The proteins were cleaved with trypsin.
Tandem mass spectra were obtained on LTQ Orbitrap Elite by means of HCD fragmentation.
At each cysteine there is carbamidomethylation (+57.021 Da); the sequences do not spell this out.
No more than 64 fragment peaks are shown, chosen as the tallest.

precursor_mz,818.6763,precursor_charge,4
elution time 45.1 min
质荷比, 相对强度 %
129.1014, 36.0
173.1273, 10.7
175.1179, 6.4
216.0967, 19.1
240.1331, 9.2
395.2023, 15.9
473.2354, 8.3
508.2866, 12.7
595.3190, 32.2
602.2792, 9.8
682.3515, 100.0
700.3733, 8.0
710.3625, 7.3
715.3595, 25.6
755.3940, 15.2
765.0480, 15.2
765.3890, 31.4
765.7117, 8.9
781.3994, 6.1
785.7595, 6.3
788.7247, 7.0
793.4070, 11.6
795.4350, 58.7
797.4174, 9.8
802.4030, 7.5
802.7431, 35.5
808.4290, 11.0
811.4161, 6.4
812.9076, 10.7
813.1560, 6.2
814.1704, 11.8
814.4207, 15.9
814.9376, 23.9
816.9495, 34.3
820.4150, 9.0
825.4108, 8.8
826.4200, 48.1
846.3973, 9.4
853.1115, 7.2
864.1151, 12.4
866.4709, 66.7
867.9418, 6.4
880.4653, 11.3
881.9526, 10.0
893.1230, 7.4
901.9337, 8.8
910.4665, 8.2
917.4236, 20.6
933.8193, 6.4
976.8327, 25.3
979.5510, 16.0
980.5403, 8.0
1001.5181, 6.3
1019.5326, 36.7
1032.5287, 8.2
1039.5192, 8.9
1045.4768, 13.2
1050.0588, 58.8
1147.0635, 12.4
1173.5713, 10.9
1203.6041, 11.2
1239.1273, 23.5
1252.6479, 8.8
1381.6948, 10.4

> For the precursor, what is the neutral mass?
Result 3270.676 Da; calc: (m/z − 1.00728) × 4.

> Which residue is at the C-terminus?
Residue: arginine (R).

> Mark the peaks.
175.1179: y1
395.2023: y3
508.2866: y4
595.3190: y5
682.3515: y6
795.4350: y7
866.4709: y8
979.5510: y9
1252.6479: y12
1381.6948: y13
755.3940: y14^2
880.4653: y16^2
1050.0588: y19^2
700.3733: y19^3
785.7595: y21^3
853.1115: y23^3
933.8193: y25^3
976.8327: y26^3
1019.5326: y27^3
216.0967: b2
473.2354: b4
602.2792: b5
715.3595: b6
917.4236: b8
1045.4768: b9
1173.5713: b10
825.4108: b14^2
881.9526: b15^2
1147.0635: b20^2
765.0480: b20^3
1203.6041: b21^2
802.7431: b21^3
1239.1273: b22^2
826.4200: b22^3
864.1151: b23^3
893.1230: b24^3
814.1704: prec-H2O^4
814.4207: prec-NH3^4
765.3890: b20^3 M+1

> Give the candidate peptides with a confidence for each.
SQKEEISDQKPIEHIKEGSEIAISSLGYR
Confidence: almost certain

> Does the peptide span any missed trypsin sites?
Yes, 2; the enzyme did not cut after K3 and K16.

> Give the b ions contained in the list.
b2, b4, b5, b6, b8, b9, b10, b14, b15, b20, b21, b22, b23 and b24.

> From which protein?
SWI/SNF complex subunit SWI3 (SWI3, P32591), residues 639 to 667.

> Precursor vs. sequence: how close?
A theoretical m/z of 818.6756 puts the error at +0.9 ppm.